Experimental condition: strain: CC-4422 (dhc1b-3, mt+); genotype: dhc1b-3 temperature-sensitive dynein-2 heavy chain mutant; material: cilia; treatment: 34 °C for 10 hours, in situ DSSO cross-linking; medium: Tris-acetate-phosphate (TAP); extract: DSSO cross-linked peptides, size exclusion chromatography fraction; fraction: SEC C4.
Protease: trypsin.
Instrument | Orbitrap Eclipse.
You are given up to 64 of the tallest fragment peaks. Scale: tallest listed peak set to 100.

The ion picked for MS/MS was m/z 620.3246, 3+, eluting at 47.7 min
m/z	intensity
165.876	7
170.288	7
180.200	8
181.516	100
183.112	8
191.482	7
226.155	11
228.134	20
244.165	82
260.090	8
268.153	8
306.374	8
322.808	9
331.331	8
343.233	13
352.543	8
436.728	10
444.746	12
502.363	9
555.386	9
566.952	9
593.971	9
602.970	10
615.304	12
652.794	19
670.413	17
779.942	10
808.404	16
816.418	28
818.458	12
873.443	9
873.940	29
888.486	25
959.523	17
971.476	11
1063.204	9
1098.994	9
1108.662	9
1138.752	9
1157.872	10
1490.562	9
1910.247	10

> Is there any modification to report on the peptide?
Yes. Reportable: oxidation on M11.

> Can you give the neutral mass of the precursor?
The m/z less the proton mass (1.00728), all multiplied by 3, is 1857.952 Da.

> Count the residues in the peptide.
Residues: 17.

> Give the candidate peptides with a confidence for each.
LNDDNKTVAAM[Oxidation]DVLVPK
Chance of being right: 0.99
Runners-up: n/a

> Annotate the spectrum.
226.155 y2-H2O; 228.134 b2; 244.165 y2; 343.233 y3; 444.746 y8(2+); 555.386 y5; 652.794 b12(2+); 670.413 y6; 808.404 b15(2+); 816.418 y15(2+); 873.443 y16(2+); 888.486 y8; 959.523 y9; 971.476 b9

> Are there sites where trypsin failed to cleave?
The count is 1, after K6.

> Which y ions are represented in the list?
y2, y3, y5, y6, y8, y9, y15 and y16.

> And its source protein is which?
asparagine--tRNA ligase (CHLRE_03g193800v5, A0A2K3DYJ4), residues 404 to 420.